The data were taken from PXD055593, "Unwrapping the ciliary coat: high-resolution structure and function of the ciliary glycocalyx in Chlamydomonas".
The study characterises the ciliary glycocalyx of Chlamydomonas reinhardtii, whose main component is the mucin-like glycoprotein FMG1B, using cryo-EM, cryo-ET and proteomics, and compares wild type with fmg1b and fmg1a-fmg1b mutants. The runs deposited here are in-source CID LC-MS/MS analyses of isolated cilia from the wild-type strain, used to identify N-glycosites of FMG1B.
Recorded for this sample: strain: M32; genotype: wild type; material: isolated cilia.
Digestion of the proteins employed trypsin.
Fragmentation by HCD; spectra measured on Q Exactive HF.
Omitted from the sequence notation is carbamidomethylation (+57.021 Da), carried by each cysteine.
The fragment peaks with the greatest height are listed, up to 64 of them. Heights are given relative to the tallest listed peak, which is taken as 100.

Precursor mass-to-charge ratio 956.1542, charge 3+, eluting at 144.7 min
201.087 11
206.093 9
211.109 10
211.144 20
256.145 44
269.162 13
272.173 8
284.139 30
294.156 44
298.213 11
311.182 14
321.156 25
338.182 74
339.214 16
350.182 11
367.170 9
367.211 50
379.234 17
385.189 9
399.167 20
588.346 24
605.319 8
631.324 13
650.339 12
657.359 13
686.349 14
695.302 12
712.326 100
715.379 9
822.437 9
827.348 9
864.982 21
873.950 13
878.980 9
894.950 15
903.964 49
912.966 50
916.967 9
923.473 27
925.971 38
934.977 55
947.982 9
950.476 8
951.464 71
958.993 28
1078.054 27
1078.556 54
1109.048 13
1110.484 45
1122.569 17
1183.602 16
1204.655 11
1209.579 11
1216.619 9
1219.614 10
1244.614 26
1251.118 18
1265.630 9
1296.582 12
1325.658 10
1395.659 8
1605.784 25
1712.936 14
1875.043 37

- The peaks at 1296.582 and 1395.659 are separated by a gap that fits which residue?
  The match is valine (V): gap 99.077, residue mass 99.068.

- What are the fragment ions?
  y2 +YR at 338.182, y6 at 712.326, y7 +D at 827.348, y9 +PW at 1110.484, y11 +SV at 1296.582, y12 +V at 1395.659, y14 +PL at 1605.784, y20²⁺ at 1109.048, b2 +(-17.03)-QV at 211.109, b3 +R at 367.211, b5 +PW at 650.339, b8 +TAE at 951.464, b11²⁺ +PGR at 631.324, b16²⁺ at 878.980, b19²⁺ +PWD at 1078.054, y2-NH3 at 321.156, y6-NH3 at 695.302, b3-NH3 at 350.182, b11-NH3 at 1244.614, a3 at 339.214, a8 at 923.473, p-NH3³⁺ at 950.476, AE internal at 201.087, PL internal at 211.144, PW-CO internal at 256.145, PW internal at 284.139, PGR internal at 311.182, PWT internal at 385.189, PWD internal at 399.167, b19²⁺ M+1 at 1078.556

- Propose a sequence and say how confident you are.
  #1 (-17.03)-QVRPWTAEPGRPLVSVPWDGTSEYR (very high)

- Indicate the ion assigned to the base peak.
  For m/z 712.326, the assignment is y6: the last 6 residues (GTSEYR), charge 1+.